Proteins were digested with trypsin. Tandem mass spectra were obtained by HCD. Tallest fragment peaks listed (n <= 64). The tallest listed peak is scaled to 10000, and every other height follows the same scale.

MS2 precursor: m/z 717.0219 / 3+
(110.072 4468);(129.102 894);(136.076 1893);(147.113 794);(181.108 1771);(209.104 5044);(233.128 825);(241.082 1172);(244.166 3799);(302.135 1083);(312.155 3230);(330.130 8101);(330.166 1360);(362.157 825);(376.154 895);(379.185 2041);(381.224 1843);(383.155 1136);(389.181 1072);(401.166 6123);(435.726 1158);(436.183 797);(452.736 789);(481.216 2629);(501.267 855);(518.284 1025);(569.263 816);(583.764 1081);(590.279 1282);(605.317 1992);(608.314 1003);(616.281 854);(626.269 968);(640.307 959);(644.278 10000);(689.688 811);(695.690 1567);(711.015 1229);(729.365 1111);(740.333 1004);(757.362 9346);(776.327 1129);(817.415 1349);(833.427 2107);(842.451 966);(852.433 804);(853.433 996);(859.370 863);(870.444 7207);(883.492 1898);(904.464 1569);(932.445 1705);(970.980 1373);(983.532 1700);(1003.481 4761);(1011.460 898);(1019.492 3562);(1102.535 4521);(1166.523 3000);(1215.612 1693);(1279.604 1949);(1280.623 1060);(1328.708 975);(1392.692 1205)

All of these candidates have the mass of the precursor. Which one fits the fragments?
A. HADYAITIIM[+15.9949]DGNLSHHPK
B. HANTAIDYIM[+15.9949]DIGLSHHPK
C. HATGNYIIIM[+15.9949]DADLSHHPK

C (HATGNYIIIM[+15.9949]DADLSHHPK).

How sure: 99%
Fragment matches: 644.278: b6 | 757.362: b7 | 870.444: b8 | 209.104: b2 | 110.072: imm. H | 244.166: y2 | 1019.492: y9 | 1166.523: y10 | 481.216: b5 | 833.427: y7 | 379.185: b7^2 | 605.317: y5 | 1279.604: y11 | 136.076: imm. Y | 381.224: y3 | 181.108: a2 | 983.532: b9 | 1215.612: y11-CH4SO | 904.464: y8 | 695.690: precursor-CH4SO^3 | 970.980: y17^2 | 711.015: precursor-H2O^3 | 1392.692: y12 | 435.726: b8^2 | 729.365: a7 | 583.764: y10^2 | 518.284: y4 | 740.333: b7-NH3 | 626.269: b6-H2O | 842.451: a8 | 640.307: y11^2 | 376.154: internal IM[+15.9949]D | 129.102: y1-H2O | 616.281: a6 | 362.157: internal SHH | 852.433: b8-H2O | 436.183: internal TGNY | 147.113: y1 | 452.736: y8^2